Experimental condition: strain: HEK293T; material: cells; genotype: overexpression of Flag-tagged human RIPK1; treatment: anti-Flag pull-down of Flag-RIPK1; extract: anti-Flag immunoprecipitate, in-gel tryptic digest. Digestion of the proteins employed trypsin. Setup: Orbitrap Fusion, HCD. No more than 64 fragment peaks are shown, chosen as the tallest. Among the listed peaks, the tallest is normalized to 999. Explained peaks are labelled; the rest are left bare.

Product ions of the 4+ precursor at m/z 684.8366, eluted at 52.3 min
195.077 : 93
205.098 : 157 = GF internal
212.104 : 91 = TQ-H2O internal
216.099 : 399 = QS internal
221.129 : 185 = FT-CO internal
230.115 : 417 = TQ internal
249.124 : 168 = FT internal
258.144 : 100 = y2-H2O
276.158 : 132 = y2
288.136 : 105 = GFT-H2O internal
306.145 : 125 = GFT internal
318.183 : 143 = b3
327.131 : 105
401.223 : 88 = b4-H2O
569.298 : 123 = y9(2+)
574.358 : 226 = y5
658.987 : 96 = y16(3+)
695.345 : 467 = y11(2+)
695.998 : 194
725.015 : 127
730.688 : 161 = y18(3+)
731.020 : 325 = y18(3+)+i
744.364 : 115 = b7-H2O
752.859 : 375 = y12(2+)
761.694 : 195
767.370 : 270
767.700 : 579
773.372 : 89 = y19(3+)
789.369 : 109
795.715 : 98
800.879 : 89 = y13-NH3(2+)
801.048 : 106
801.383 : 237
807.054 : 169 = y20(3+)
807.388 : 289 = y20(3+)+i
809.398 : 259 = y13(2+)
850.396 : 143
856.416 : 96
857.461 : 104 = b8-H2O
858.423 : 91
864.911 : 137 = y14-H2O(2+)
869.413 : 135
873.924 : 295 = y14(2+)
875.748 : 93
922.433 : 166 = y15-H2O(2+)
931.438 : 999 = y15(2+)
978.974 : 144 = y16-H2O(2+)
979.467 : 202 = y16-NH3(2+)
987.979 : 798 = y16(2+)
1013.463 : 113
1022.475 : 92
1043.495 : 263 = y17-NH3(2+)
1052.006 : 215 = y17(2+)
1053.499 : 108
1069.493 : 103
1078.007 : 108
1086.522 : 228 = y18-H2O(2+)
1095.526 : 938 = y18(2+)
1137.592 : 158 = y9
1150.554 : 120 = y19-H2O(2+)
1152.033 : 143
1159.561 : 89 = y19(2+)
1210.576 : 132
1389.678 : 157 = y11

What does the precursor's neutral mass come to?
2735.317 Da, from (m/z − 1.00728) × 4.

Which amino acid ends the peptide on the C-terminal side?
Lysine [K].

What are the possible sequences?
LGFTQSQIDEIDHDYERDGLKEK [0.99]

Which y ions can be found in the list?
y2, y5, y9, y11, y12, y13, y14, y15, y16, y17, y18, y19 and y20.

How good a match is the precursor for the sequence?
The calculated m/z comes out at 684.8332, for an error of +4.9 ppm.

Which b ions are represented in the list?
b3.